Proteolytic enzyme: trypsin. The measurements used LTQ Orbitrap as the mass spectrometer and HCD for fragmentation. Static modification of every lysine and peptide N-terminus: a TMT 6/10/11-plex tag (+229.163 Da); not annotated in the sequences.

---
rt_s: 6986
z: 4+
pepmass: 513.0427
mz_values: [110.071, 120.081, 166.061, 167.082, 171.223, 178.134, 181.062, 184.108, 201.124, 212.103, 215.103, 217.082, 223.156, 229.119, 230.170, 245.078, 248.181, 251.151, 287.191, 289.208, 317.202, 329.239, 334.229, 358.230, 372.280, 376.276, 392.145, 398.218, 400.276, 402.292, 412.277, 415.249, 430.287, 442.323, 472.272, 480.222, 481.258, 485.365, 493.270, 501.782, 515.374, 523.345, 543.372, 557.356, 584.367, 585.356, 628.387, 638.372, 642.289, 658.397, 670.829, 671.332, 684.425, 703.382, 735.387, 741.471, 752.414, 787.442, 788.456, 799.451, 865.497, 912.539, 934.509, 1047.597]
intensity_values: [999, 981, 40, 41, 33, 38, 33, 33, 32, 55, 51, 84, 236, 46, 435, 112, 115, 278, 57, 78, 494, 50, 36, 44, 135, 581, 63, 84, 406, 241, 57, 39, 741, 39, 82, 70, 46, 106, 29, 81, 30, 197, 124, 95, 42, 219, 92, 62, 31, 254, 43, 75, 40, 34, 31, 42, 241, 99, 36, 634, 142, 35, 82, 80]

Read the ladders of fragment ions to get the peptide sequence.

For precursor m/z 513.0427 and charge 4+: neutral mass 2048.142 Da.

Here is the y series, read from the C-terminus and starting from water plus a proton (19.018):
y1 376.276: +357.258 = K(+229.16)
y2 523.345: +147.069 = F
y3 638.372: +115.027 = D
y4 752.414: +114.042 = N
y5 865.497: +113.083 = L/I
From the end of the y ladder to the whole peptide (MH+): 1183.65 = a gap of unknown composition

The b series is read from the N-terminus and starts from a proton (1.007):
b1 317.202: +316.195 = S with the terminal +229.16
b2 430.287: +113.085 = L/I
b3 543.372: +113.085 = L/I
b4 658.397: +115.025 = D
b5 787.442: +129.045 = E
b6 934.509: +147.067 = F
b7 1047.597: +113.088 = L/I

Between the cleavages of b 1047.597 and y 865.497, by the precursor mass: 137.06 = H

The assignment is SIIDEFLHINDFK, and calculation gives its mass as 2048.135 Da. The steps do not tell L from I, so the letters chosen there are not shown by the ladders.

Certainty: high
Assigned peaks:
110.071 → Imm-H
120.081 → Imm-F
201.124 → int. ID-CO
217.082 → int. DE-CO
223.156 → int. LH-CO
229.119 → int. ID
230.170 → whole tag
245.078 → int. DE
251.151 → int. LH
289.208 → a1+
317.202 → b1+
376.276 → y1+
392.145 → int. DEF
398.218 → int. FLH
402.292 → a2+
412.277 → b2-H2O+
430.287 → b2+
480.222 → int. HIND
493.270 → y6-NH3++
501.782 → y6++
515.374 → a3+
523.345 → y2+
543.372 → b3+
638.372 → y3+
658.397 → b4+
735.387 → y4-NH3+
752.414 → y4+
787.442 → b5+
865.497 → y5+
934.509 → b6+
1047.597 → b7+